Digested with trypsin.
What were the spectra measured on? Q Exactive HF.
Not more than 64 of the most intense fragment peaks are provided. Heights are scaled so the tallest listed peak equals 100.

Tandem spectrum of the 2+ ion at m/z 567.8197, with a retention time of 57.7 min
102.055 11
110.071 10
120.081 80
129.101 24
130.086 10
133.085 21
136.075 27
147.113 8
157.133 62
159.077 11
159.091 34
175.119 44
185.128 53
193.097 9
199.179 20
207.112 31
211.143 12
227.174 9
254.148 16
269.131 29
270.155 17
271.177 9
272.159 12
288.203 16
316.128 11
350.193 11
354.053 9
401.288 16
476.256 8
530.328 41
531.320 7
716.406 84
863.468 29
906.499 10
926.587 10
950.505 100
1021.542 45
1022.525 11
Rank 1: LASFWEILR, 99%
PTMs: none | Theoretical neutral mass: 1133.6233 Da | Precursor mass error: +1.3 ppm | Share of listed intensity explained: 74% | Bond coverage: 8 of 8 | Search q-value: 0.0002 | Precursor neutral mass: 1133.625 Da | Stretches of unproven order: none
Peak annotations:
imm(E): 102.06
imm(F): 120.08
a2: 157.13
internal AS: 159.08
imm(W): 159.09
y1: 175.12
b2: 185.13
internal IL-CO: 199.18
internal IL: 227.17
b3-H2O: 254.15
y2-NH3: 271.18
b3: 272.16
y2: 288.20
internal WE: 316.13
y5-NH3(2+): 350.19
y3: 401.29
y4: 530.33
y5: 716.41
y6: 863.47
y7: 950.51
y8: 1021.54